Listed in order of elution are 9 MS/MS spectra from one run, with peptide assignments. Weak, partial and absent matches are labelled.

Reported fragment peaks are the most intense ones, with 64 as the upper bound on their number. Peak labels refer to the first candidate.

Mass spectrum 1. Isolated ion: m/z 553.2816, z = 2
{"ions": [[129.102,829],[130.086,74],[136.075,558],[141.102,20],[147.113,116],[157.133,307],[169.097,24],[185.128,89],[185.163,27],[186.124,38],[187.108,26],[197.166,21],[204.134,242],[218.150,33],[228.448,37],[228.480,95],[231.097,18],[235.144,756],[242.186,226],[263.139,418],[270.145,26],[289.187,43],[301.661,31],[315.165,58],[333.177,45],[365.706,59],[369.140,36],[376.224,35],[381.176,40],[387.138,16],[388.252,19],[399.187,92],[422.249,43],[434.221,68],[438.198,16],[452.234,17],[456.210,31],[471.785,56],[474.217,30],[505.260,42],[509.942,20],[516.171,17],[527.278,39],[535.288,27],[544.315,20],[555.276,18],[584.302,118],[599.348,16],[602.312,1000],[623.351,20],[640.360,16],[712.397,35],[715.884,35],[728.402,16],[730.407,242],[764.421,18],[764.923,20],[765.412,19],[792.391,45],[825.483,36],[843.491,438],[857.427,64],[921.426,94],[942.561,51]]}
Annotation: {"147.113": "y1 +K", "218.150": "y2 +A", "289.187": "y3 +A", "388.252": "y4 +V", "535.288": "y5 +M[+15.9949]", "792.391": "y7 +EQ", "921.426": "y8 +E", "185.128": "b2 +AI", "129.102": "y1-18", "130.086": "y1-17", "599.348": "y6-64", "157.133": "a2"}
Shortlist:
* AIEEQM[+15.9949]VAAK, probability 0.90
Backbone bonds with an ion: 7 of 9 | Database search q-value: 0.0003 | Organism: Homo sapiens | Residues the ladder does not order: A1-I2, E4-Q5

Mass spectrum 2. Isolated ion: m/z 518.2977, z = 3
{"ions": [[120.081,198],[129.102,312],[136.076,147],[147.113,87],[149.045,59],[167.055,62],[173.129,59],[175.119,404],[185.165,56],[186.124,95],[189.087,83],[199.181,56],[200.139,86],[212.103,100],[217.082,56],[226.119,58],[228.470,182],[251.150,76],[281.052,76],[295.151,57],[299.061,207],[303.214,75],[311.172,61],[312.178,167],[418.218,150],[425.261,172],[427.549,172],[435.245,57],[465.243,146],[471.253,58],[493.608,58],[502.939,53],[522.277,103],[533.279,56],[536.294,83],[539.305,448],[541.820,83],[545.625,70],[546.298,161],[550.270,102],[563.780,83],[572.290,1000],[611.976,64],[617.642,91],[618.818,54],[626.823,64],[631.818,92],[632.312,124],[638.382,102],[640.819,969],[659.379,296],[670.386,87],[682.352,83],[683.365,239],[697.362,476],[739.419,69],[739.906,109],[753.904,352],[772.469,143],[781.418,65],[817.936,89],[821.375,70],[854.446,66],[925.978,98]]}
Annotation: {"175.119": "y1 +R", "303.214": "y2 +K", "546.298": "y4 +NE", "659.379": "y5 +I", "772.469": "y6 +I", "541.820": "y9^2 +PNV", "471.253": "b4", "682.352": "b6 +PN", "781.418": "b7 +V", "226.119": "b2-18"}
Shortlist:
* DKNLPNVIINEKR, probability 0.90
Backbone bonds with an ion: 7 of 12 | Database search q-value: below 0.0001 | Organism: Homo sapiens | Residues the ladder does not order: D1-L4, P5-N6, N10-E11
Probable second peptide in the scan: RVLATEDRSDHLIQTDTVNLHR (5+), giving y2 312.178, y3 425.261, y4 539.305, b6 670.386, y6 739.419, y7 854.446

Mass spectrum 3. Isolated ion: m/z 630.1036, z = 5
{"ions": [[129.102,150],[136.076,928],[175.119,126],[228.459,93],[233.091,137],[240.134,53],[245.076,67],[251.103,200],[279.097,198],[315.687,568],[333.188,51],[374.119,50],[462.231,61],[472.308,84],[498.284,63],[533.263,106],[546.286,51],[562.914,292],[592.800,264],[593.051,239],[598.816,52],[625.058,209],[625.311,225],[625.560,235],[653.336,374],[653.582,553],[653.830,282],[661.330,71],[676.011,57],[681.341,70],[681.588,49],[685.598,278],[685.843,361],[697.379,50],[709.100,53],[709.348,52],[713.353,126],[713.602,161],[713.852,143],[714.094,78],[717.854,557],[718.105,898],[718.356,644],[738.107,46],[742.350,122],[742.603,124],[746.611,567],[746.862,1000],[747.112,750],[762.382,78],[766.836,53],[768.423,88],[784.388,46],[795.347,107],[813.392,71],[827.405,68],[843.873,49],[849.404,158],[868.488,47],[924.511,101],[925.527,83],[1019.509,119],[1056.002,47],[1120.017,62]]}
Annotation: {"175.119": "y1 +R", "315.687": "y5^2", "676.011": "y18^3", "279.097": "b2 +YD", "795.347": "b13^2", "251.103": "a2", "136.076": "immonium Y"}
Shortlist:
* YDEELEGERPHSFRLEQGGTADGLRER, probability 0.60
Probable second peptide in the scan: KEPLTQAVGLSTQAEGTR (3+), giving y3 333.188, y4 462.231, y5 533.263, y6 661.330, b7 768.423, y8 849.404, b9 924.511, y10 1019.509

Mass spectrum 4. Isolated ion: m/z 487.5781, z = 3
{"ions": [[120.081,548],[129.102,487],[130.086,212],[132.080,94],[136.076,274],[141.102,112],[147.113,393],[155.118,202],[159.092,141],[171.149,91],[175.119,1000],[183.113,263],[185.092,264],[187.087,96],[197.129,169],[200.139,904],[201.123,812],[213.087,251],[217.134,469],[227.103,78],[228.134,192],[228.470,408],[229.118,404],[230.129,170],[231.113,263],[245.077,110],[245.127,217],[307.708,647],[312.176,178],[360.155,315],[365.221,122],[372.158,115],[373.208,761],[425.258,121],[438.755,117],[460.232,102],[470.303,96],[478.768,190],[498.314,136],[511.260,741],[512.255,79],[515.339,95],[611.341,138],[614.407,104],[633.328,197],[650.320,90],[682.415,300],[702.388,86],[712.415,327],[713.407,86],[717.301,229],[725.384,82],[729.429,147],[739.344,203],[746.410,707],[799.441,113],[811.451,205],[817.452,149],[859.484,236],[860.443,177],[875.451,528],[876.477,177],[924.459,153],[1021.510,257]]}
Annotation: {"147.113": "y1 +K", "739.344": "y6", "924.459": "y8 +GK", "1021.510": "y9 +P", "511.260": "y9^2", "228.134": "b2 +NL", "129.102": "y1-18", "130.086": "y1-17", "200.139": "a2", "120.081": "immonium F"}
Shortlist:
* NLPDPGKAQDFMK, probability 0.90
Backbone bonds with an ion: 5 of 12 | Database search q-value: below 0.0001 | Organism: Homo sapiens | Residues the ladder does not order: N1-L2, P3-D4, G6-K7, A8-M12

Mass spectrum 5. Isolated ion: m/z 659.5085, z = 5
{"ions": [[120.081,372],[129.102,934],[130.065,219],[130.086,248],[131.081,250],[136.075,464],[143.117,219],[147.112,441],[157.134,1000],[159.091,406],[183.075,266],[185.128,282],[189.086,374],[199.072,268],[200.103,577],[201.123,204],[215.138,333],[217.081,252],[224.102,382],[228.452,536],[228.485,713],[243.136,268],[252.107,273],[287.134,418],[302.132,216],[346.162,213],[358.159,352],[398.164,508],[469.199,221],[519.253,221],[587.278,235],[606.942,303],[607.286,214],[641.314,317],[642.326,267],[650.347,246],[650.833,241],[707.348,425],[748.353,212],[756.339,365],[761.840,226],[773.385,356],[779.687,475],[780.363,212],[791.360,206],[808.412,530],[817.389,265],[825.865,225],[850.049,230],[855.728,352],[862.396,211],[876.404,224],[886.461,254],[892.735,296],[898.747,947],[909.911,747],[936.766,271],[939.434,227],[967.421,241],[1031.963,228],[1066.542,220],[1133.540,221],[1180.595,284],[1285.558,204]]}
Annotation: {"147.112": "y1 +K", "707.348": "y6", "808.412": "y7 +T", "939.434": "y8 +M", "761.840": "y13^2", "825.865": "y15^2 +AG", "909.911": "y17^2 +PA", "606.942": "y17^3", "967.421": "y18^2 +D", "1133.540": "y21^2 +GFK", "779.687": "y22^3 +A", "817.389": "y23^3 +L", "855.728": "y24^3 +D", "898.747": "y25^3 +E", "217.081": "b2 +ES", "129.102": "y1-18", "130.086": "y1-17", "199.072": "b2-18", "398.164": "b4-18", "469.199": "b5-18", "1285.558": "b25-17^2", "189.086": "a2", "200.103": "int AAG", "287.134": "int SAQ", "358.159": "int IED", "120.081": "immonium F"}
Shortlist:
* ESAQAIEDLAGFKDPAAGHTEESMTDDKTTK, probability 0.90
Backbone bonds with an ion: 14 of 30 | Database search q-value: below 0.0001 | Organism: Homo sapiens | Residues the ladder does not order: E1-S2, A3-I6, G11-K13, P15-A16, A17-G18, H19-S23, D26-T30

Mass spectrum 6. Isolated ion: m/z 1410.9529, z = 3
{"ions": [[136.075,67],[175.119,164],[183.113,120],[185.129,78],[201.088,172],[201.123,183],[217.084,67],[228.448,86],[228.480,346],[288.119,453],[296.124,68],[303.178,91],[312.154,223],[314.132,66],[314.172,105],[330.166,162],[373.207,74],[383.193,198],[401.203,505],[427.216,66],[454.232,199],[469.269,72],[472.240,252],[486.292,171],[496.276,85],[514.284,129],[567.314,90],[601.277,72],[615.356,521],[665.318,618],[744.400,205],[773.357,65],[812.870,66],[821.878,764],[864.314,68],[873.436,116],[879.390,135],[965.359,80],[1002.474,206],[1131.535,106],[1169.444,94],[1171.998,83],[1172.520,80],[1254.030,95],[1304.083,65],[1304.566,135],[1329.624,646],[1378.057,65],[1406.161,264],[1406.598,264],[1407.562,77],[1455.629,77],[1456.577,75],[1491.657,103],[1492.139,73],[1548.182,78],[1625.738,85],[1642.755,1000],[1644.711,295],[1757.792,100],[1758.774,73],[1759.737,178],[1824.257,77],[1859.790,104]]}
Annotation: {"175.119": "y1 +R", "303.178": "y2 +Q", "615.356": "y5 +PSK", "744.400": "y6 +E", "873.436": "y7 +E", "1002.474": "y8 +E", "1131.535": "y9 +E", "1329.624": "y11 +PT", "665.318": "y11^2", "773.357": "y13^2 +SE", "1642.755": "y14 +P", "821.878": "y14^2", "1757.792": "y15 +D", "879.390": "y15^2", "1171.998": "y20^2", "1455.629": "y25^2", "1548.182": "y27^2 +NA", "201.123": "b2 +LS", "330.166": "b3 +E", "401.203": "b4 +A", "514.284": "b5 +L", "1625.738": "y14-17", "812.870": "y14-18^2", "183.113": "b2-18", "312.154": "b3-18", "383.193": "b4-18", "496.276": "b5-18", "567.314": "b6-18", "1304.566": "b13-17", "373.207": "a4", "486.292": "a5", "185.129": "int AL", "201.088": "int EA", "217.084": "int SE", "288.119": "int SEA", "296.124": "int PSE-18", "314.132": "int PSE", "314.172": "int EAL", "136.075": "immonium Y"}
Shortlist:
* LSEALAEDGSYNAVGFTYGSDYYDPSEPTEEEEPSKQR, probability 0.90
Backbone bonds with an ion: 18 of 37 | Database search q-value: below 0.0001 | Organism: Homo sapiens | Residues the ladder does not order: L1-S2, A6-Y11, N12-A13, V14-Y18, G19-Y23, S26-E27, P28-T29, P34-K36

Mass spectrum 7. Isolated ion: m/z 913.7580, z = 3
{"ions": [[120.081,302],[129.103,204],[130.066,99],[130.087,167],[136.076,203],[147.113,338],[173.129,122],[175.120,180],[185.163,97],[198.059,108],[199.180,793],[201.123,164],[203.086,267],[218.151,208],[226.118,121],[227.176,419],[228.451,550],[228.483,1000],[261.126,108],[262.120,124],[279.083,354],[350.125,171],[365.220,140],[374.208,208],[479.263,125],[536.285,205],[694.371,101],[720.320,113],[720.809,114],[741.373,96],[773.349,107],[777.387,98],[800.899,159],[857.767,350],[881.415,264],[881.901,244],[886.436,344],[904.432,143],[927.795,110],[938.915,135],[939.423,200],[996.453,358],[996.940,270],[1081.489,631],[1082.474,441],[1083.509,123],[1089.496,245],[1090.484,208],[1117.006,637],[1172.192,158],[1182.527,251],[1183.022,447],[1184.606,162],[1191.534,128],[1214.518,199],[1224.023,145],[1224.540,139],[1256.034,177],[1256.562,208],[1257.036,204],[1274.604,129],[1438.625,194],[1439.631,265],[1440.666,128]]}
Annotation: {"147.113": "y1 +K", "218.151": "y2 +A", "365.220": "y3 +F", "479.263": "y4 +N", "536.285": "y5 +G", "1191.534": "y23^2", "227.176": "b2 +LL", "129.103": "y1-18", "130.087": "y1-17", "201.123": "y2-17", "1182.527": "y23-18^2", "1183.022": "y23-17^2", "199.180": "a2", "350.125": "int MM[+15.9949]A", "120.081": "immonium F", "136.076": "immonium Y"}
Shortlist:
* LLMM[+15.9949]AGIDDCYTSARGCTATLGNFAK, probability 0.60
* LLM[+15.9949]MAGIDDCYTSARGCTATLGNFAK, probability 0.30
The site of the modification is ambiguous.
Organism: Homo sapiens

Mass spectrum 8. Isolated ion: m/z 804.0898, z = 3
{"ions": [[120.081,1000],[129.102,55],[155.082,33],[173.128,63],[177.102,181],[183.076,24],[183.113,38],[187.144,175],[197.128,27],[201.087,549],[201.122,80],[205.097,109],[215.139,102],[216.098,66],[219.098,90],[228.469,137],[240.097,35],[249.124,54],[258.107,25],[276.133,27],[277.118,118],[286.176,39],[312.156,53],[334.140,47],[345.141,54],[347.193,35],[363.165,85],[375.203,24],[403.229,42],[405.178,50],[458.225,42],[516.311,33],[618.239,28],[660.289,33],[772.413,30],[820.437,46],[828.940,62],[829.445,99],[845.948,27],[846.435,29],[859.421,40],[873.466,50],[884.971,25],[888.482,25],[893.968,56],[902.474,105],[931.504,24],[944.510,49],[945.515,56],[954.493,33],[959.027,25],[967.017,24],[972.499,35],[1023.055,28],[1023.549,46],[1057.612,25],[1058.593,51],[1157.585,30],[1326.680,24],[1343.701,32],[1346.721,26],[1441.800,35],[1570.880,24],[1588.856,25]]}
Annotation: {"219.098": "y2 +EA", "201.122": "b2 +IS", "458.225": "b4 +EQ", "660.289": "b6 +SD", "859.421": "b8 +AK", "972.499": "b9 +L", "1441.800": "b13", "828.940": "b15^2 +TN", "902.474": "b16^2 +F", "959.027": "b17^2 +L", "1023.055": "b19^2 +AG", "201.087": "y2-18", "405.178": "y4-18", "183.113": "b2-18", "312.156": "b3-18", "954.493": "b9-18", "820.437": "b15-17^2", "893.968": "b16-17^2", "173.128": "a2", "944.510": "a9", "177.102": "int GF-28", "205.097": "int GF", "216.098": "int QS", "240.097": "int EQ-18", "249.124": "int FE-28", "258.107": "int EQ", "276.133": "int AGF", "277.118": "int FE", "334.140": "int GFE", "345.141": "int SEQ", "363.165": "int TNF", "375.203": "int NFL", "120.081": "immonium F", "829.445": "b15^2+i", "945.515": "a9+i", "1023.549": "b19^2+i"}
Shortlist:
* ISEQSDAKLKEIVTNFLAGFEA, probability 0.99
Backbone bonds with an ion: 11 of 21 | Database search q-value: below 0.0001 | Organism: Homo sapiens | Residues the ladder does not order: I1-S2, E3-Q4, S5-D6, A7-K8, K10-V13, T14-N15, A18-G19, E21-A22

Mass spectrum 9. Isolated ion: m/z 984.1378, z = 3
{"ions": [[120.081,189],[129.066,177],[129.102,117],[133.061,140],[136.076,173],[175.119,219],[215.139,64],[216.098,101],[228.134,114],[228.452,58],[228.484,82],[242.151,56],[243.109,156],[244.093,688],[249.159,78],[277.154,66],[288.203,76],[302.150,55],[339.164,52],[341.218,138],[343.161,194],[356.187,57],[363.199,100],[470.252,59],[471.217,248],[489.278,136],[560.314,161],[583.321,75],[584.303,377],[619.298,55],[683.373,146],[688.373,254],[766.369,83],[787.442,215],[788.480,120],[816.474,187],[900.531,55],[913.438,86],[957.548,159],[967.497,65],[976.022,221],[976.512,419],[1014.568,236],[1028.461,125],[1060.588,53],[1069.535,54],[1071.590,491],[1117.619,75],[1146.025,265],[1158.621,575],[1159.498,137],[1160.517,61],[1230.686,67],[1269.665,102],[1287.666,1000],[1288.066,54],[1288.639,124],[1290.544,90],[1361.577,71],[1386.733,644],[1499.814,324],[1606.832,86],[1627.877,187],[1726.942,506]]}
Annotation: {"175.119": "y1 +R", "619.298": "y5", "766.369": "y6 +F", "913.438": "y7 +F", "1028.461": "y8 +D", "1159.498": "y9 +M", "1290.544": "y10 +M", "1361.577": "y11 +A", "816.474": "b7", "1060.588": "b9 +PF", "1117.619": "b10 +G", "1230.686": "b11 +I", "788.480": "a7", "120.081": "immonium F", "136.076": "immonium Y"}
Shortlist:
* RLYVGNIPFGITEEAMMDFFNAQMR, probability 0.90
Backbone bonds with an ion: 12 of 24 | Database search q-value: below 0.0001 | Organism: Homo sapiens | Residues the ladder does not order: R1-I7, P8-F9, T12-E14, N21-M24

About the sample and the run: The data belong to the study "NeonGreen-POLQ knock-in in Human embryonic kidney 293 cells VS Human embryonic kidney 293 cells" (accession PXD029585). The sample originates from Homo sapiens. Experimental condition: strain: HEK-293T; material: nuclear extract; extract: mNeonGreen-Trap immunoprecipitation. Digestion was done with trypsin. The instrument was Orbitrap Exploris 480, and the fragmentation method was HCD.